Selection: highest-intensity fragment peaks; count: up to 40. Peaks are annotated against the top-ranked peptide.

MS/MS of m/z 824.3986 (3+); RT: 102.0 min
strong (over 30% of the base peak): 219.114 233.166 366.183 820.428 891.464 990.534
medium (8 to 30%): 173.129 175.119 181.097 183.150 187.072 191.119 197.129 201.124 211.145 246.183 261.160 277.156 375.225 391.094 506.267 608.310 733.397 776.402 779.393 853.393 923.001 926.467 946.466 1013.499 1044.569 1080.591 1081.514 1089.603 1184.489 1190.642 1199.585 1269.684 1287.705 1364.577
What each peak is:
891.464: y8
990.534: y9
820.428: y7
366.183: b3
233.166: internal-FI-CO
219.114: b2
1089.603: y10
391.094: internal-C(cam)DD
506.267: y4
776.402: b7-H2O
201.124: internal-TV
191.119: a2
173.129: internal-TV-CO
1287.705: y12
608.310: b5
1184.489: b10
261.160: internal-FI
733.397: y6
375.225: y3
1190.642: y11
246.183: y2
1269.684: y12-H2O
Candidates:
  AFFIESVC(cam)DDPTVVASNIMEVK, 90%
Mass error: -0.8 ppm
Intensity explained: 68%
Bonds covered: 13 of 21
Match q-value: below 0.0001
Source protein: 6-phosphofructo-2-kinase/fructose-2,6-bisphosphatase 3 (PFKFB3, Q16875)
Residues: 148-169
Observed mass: 2470.174 Da

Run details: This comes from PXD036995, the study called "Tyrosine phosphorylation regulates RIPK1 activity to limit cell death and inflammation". Sample from Homo sapiens. The study asks how tyrosine phosphorylation of RIPK1 regulates TNF-induced cell death and inflammation. For the proteomics part, Flag-tagged human RIPK1 was overexpressed in HEK293T cells and immunoprecipitated to identify associated proteins, including candidate kinases, by LC-MS/MS of excised gel bands. The sample: strain: HEK293T; material: cells; genotype: overexpression of Flag-tagged human RIPK1; treatment: anti-Flag pull-down of Flag-RIPK1; extract: anti-Flag immunoprecipitate, in-gel tryptic digest. Peptides were generated by digestion with trypsin. Instrument: Orbitrap Fusion (fragmentation by HCD).